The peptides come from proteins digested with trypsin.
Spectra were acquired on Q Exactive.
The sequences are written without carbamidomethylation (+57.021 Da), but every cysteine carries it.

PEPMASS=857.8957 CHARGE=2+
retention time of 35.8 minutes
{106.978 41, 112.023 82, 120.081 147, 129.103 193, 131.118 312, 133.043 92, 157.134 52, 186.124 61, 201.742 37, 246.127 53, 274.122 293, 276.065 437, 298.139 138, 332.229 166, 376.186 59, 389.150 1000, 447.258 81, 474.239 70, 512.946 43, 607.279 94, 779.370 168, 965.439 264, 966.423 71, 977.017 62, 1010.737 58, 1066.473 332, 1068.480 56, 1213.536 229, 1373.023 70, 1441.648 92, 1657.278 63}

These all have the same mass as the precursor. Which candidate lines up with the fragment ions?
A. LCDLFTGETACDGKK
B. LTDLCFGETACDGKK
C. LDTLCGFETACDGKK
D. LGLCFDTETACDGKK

Selected: A, LCDLFTGETACDGKK.

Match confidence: 99%
Fragment ions: 120.081 is imm F | 129.103 is y1-H2O | 133.043 is imm C(cam) | 186.124 is int GK | 246.127 is a2 | 274.122 is b2 | 276.065 is int CD | 332.229 is y3 | 376.186 is int DLF | 389.150 is b3 | 447.258 is y4 | 607.279 is y5 | 779.370 is y7 | 965.439 is y9 | 1066.473 is y10 | 1213.536 is y11 | 1441.648 is y13